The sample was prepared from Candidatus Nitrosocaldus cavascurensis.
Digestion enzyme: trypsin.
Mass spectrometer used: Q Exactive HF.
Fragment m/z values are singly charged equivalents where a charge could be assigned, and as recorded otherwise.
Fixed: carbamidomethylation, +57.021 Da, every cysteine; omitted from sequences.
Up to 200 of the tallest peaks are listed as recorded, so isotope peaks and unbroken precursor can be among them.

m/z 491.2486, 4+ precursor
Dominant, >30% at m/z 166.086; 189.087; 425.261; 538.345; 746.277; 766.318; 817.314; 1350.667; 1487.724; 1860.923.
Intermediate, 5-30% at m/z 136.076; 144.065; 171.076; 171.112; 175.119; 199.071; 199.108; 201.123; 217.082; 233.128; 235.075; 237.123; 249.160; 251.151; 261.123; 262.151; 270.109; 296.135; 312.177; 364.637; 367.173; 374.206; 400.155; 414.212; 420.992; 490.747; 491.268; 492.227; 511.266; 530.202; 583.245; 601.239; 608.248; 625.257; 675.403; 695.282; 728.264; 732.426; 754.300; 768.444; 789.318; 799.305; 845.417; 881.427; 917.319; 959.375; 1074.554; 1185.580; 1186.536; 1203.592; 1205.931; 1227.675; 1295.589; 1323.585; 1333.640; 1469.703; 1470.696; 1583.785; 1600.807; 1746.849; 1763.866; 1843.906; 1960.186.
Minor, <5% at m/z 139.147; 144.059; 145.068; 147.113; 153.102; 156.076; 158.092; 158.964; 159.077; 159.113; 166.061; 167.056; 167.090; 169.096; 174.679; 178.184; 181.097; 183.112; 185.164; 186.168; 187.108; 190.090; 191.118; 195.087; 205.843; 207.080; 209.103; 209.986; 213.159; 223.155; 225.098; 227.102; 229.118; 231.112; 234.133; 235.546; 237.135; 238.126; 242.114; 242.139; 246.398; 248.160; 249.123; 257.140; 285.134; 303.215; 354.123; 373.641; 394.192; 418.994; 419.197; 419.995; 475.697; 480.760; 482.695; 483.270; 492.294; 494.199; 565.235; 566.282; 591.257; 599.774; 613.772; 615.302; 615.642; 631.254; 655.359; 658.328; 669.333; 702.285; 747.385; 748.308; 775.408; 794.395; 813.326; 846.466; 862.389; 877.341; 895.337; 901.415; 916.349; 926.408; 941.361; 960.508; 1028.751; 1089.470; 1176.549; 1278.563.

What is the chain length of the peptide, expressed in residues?
Residues: 16.

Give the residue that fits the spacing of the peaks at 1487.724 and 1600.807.
The interval measures 113.083 and matches leucine or isoleucine (L/I), residue mass 113.084.

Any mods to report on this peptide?
None to report.

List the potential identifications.
TPYIHFENNNGHIIHR (prob. 0.99)

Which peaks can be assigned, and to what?
y1 at 175.119 | y2 at 312.177 | y3 at 425.261 | y4 at 538.345 | y5 at 675.403 | y6 at 732.426 | y7 at 846.466 | y8 at 960.508 | y8(2+) at 480.760 | y9 at 1074.554 | y10 at 1203.592 | y11 at 1350.667 | y12 at 1487.724 | y13 at 1600.807 | y14 at 1763.866 | y15 at 1860.923 | b2 at 199.108 | y1-NH3 at 158.092 | y10-H2O at 1185.580 | y11-NH3 at 1333.640 | y12-H2O at 1469.703 | y12-NH3 at 1470.696 | y13-NH3 at 1583.785 | y14-NH3 at 1746.849 | y15-NH3 at 1843.906 | b2-H2O at 181.097 | a2 at 171.112 | int(GH) at 195.087 | int(IH-CO) at 223.155 | int(PY-CO) at 233.128 | int(IH) at 251.151 | int(HF-CO) at 257.140 | int(PY) at 261.123 | int(HF) at 285.134 | int(PYI) at 374.206 | int(NNNG) at 400.155 | int(YIH) at 414.212 | int(PYIH) at 511.266 | imm. Y at 136.076 | int(PY-CO) iso1 at 234.133

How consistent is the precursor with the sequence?
m/z (calc) = 491.2487; error = -0.2 ppm.